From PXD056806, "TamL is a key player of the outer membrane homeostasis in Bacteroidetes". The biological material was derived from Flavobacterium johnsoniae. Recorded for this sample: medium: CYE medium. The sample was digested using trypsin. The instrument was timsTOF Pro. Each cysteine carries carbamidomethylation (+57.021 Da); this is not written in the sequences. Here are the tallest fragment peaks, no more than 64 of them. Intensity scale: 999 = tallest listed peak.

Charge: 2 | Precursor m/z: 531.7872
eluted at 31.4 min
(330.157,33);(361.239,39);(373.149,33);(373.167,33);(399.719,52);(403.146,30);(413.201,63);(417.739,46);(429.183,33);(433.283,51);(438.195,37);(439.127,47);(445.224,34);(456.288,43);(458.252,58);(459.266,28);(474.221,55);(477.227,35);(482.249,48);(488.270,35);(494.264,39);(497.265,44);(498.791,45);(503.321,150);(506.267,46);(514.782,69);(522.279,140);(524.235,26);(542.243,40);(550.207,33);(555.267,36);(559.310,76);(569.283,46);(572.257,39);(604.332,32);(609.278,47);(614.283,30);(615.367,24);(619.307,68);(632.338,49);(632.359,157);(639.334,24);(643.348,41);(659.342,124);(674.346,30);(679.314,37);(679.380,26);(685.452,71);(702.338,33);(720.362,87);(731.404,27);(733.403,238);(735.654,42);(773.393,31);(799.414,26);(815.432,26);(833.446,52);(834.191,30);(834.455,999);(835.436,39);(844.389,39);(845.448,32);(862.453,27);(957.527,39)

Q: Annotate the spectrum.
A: 361.24 is y3, 503.32 is y5, 632.36 is y6, 733.40 is y7, 834.46 is y8, 417.74 is y8 2+, 702.34 is b7, 413.20 is b4-H2O, 542.24 is b5-H2O

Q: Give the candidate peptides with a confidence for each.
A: DITTEAAITK (high, 99%)

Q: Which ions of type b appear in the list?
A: b7.

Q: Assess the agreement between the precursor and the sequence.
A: Computed m/z 531.7875, giving -0.6 ppm error.

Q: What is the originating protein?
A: asparaginase (SAMN05444388_101669, A0A1M5H2C4), residues 306 to 315 (not unique: other genes encoding it, 1).

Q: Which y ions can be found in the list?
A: y3, y5, y6, y7 and y8.